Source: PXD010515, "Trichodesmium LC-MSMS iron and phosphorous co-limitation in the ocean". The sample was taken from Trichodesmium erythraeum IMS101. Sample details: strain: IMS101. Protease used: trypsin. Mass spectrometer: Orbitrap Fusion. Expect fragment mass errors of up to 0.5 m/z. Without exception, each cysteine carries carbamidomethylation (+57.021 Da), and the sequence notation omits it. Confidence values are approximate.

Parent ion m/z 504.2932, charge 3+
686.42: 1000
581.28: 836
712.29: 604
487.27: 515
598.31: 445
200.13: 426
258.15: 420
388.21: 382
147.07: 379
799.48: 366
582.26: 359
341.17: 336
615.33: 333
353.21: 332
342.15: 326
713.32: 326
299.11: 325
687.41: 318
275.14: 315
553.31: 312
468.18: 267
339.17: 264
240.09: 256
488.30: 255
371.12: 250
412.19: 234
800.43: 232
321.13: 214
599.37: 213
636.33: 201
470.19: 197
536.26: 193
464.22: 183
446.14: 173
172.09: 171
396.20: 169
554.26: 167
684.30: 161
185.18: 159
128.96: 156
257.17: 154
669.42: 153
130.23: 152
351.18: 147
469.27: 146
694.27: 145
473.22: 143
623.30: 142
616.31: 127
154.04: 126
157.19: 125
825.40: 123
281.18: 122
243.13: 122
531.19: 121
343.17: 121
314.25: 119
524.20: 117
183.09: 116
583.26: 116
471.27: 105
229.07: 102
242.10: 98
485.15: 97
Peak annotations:
- 686.42: y6+
- 581.28: b5+
- 712.29: b6+
- 487.27: y4+
- 388.21: y3+
- 147.07: y1+
- 799.48: y7+
- 582.26: b5+ isotope
- 615.33: y5+
- 713.32: b6+ isotope
- 687.41: y6+ isotope
- 275.14: y2+
- 553.31: b10-H2O++ or a5+
- 468.18: b4+
- 339.17: b3+
- 240.09: b2+
- 800.43: y7+ isotope
- 321.13: b3-H2O+
- 636.33: y11++
- 694.27: b6-H2O+
- 616.31: y5+ isotope
- 825.40: b7+
Peptide candidates:
- [-17.0265]-QKVELMLAQVLQK | secure
PTMs: cyclisation to pyroglutamate on the N-terminus
Molecular formula: C68H119N17O19S
Theoretical neutral mass: 1509.8589 Da
Species: Trichodesmium erythraeum
Stretches of unproven order: Q1-K2